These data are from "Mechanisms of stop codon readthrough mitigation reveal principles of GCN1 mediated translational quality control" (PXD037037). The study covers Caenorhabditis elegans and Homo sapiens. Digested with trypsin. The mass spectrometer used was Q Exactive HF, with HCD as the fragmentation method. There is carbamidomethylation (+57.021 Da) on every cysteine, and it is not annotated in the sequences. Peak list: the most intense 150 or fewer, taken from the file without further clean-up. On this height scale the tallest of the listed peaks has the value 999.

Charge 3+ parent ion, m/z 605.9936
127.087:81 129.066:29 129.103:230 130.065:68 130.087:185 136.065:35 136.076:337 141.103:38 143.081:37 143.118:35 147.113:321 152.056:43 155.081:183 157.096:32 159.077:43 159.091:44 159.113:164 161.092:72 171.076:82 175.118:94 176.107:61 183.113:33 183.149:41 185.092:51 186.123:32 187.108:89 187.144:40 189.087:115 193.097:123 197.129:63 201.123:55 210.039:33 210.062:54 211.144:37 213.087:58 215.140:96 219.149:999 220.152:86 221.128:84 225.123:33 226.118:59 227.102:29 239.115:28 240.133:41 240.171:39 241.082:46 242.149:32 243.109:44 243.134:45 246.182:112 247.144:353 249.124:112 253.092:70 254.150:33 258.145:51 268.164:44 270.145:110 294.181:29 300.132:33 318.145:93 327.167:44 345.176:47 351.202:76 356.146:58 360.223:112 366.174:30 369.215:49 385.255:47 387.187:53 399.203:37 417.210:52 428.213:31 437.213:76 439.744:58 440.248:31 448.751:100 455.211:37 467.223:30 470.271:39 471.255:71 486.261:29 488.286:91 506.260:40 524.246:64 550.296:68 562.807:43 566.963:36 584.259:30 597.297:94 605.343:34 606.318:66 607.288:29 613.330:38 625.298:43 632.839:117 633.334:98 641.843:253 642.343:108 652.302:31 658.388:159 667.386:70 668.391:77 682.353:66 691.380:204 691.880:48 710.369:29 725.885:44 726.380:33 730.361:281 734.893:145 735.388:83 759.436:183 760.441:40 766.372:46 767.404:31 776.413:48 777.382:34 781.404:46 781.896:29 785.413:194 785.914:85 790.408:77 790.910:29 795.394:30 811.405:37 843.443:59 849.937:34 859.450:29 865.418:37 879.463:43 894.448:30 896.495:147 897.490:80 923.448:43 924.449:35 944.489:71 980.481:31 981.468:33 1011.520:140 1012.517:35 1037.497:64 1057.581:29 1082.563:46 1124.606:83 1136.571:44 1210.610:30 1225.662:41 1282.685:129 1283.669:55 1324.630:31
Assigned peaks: y1+ +K 147.113, y2+ +V 246.182, y3+ +N 360.223, y4+ +Q 488.286, y6+ +GI 658.388, y7+ +T 759.436, y8+ +H 896.495, y8++ 448.751, y9+ +D 1011.520, y9++ 506.260, y10+ +L 1124.606, y10++ 562.807, y11+ +T 1225.662, y11++ 613.330, y12+ +G 1282.685, y12++ 641.843, y13++ +V 691.380, y14++ +S 734.893, y15++ +T 785.413, b2+ +VF 247.144, y1-H2O+ 129.103, y1-NH3+ 130.087, y4-H2O+ 470.271, y4-NH3+ 471.255, y8-NH3+ 879.463, y8-H2O++ 439.744, y12-H2O++ 632.839, y14-H2O++ 725.885, y15-H2O++ 776.413, y16-H2O++ 849.937, b4-H2O+ 417.210, b15-NH3++ 777.382, a2+ 219.149, internal VG 157.096, internal GT 159.077, internal SV-CO 159.113, internal TS-CO 161.092, internal TS-H2O 171.076, internal SV 187.108, internal TL-CO 187.144, internal TS 189.087, internal TL-H2O 197.129, internal TL 215.140, internal FT-CO 221.128, internal HT 239.115, internal VGT-H2O 240.133, internal IQ 242.149, internal QN 243.109, internal FT 249.124, internal DH 253.092, internal VGT 258.145, internal TSVG 345.176, internal GTLD 387.187, internal TLDH 467.223, a2+ 13C 220.152, y8-H2O++ 13C 440.248, y12++ 13C 642.343, y13++ 13C 691.880, y14-H2O++ 13C 726.380, y14++ 13C 735.388, y7+ 13C 760.441, y15++ 13C 785.914, y9+ 13C 1012.517
Ranked matches: {"VFTSVGTLDHTGIQNVK": "firm, 99%"}
Elemental formula: C80H130N22O26 | Theoretical neutral mass: 1814.9527 Da | Bonds covered: 14 of 16 | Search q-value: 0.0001 | Observed mass: 1814.959 Da | Stretches of unproven order: V1-F2, G12-I13
Probable co-eluting peptide: GPLTIPEEVEK (2+, m/z 606.33): b2+ 155.081, b3+ 268.164, b4+ 369.215, y6+ 730.361, y7+ 843.443, y8+ 944.489, y9+ 1057.581